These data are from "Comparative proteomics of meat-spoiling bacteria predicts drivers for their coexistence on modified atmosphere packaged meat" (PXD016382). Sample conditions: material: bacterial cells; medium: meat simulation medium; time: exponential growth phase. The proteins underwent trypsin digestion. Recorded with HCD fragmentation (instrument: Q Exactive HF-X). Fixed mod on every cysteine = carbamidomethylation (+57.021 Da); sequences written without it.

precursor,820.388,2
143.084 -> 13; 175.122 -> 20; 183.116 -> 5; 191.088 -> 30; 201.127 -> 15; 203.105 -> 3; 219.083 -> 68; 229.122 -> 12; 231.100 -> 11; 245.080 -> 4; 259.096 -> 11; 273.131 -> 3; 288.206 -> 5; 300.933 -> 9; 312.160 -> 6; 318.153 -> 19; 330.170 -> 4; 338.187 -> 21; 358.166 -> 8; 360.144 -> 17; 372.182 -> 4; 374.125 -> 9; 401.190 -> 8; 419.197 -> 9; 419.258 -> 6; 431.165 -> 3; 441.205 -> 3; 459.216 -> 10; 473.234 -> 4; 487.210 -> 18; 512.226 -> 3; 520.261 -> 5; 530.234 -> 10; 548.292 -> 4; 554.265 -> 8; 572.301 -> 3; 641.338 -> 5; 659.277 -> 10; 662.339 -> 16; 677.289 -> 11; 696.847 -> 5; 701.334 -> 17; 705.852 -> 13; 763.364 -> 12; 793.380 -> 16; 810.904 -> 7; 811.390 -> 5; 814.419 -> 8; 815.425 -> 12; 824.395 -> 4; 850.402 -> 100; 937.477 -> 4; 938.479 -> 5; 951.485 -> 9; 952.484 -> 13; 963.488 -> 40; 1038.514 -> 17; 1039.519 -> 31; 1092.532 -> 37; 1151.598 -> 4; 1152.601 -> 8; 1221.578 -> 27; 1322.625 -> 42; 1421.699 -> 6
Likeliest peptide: SMVTEEIGMNEMIR - 99%
Elemental formula: C66H114N18O24S3
Explained intensity: 65%
Backbone bonds with an ion: 11 of 13
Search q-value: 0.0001
Protein match: Component of an iron-sulfur oxidase (lutB, A0A1D2KNF7)
Measured neutral mass: 1638.761 Da
Stretches of unproven order: S1-M2, E11-M12
Explained peaks:
143.084 -> 13 n/a; 175.122 -> 20 y1; 183.116 -> 5 int(VT-H2O); 191.088 -> 30 a2; 201.127 -> 15 int(VT); 203.105 -> 3 int(TE-CO); 219.083 -> 68 b2; 229.122 -> 12 n/a; 231.100 -> 11 int(TE); 245.080 -> 4 n/a; 259.096 -> 11 int(EE); 273.131 -> 3 n/a; 288.206 -> 5 y2; 300.933 -> 9 n/a; 312.160 -> 6 int(VTE-H2O); 318.153 -> 19 b3; 330.170 -> 4 int(VTE); 338.187 -> 21 n/a; 358.166 -> 8 n/a; 360.144 -> 17 int(TEE); 372.182 -> 4 int(EEI); 374.125 -> 9 n/a; 401.190 -> 8 b4-H2O; 419.197 -> 9 b4; 419.258 -> 6 n/a; 431.165 -> 3 n/a; 441.205 -> 3 n/a; 459.216 -> 10 int(VTEE); 473.234 -> 4 int(TEEI); 487.210 -> 18 n/a; 512.226 -> 3 n/a; 520.261 -> 5 n/a; 530.234 -> 10 b5-H2O; 548.292 -> 4 y4; 554.265 -> 8 n/a; 572.301 -> 3 n/a; 641.338 -> 5 n/a; 659.277 -> 10 b6-H2O; 662.339 -> 16 y5; 677.289 -> 11 b6; 696.847 -> 5 n/a; 701.334 -> 17 n/a; 705.852 -> 13 n/a; 763.364 -> 12 n/a; 793.380 -> 16 y6; 810.904 -> 7 n/a; 811.390 -> 5 precursor-H2O 2+; 814.419 -> 8 n/a; 815.425 -> 12 n/a; 824.395 -> 4 n/a; 850.402 -> 100 y7; 937.477 -> 4 n/a; 938.479 -> 5 n/a; 951.485 -> 9 n/a; 952.484 -> 13 n/a; 963.488 -> 40 y8; 1038.514 -> 17 n/a; 1039.519 -> 31 n/a; 1092.532 -> 37 y9; 1151.598 -> 4 n/a; 1152.601 -> 8 n/a; 1221.578 -> 27 y10; 1322.625 -> 42 y11; 1421.699 -> 6 y12
Likely also present: IDEEISHIFSEYR (2+), giving b2 229.12, y2 338.19, b3 358.17, b4 487.21, y4 554.27, y5 701.33, y6 814.42, b7 824.40, b8 937.48, y7 951.49, y8 1038.51, y9 1151.60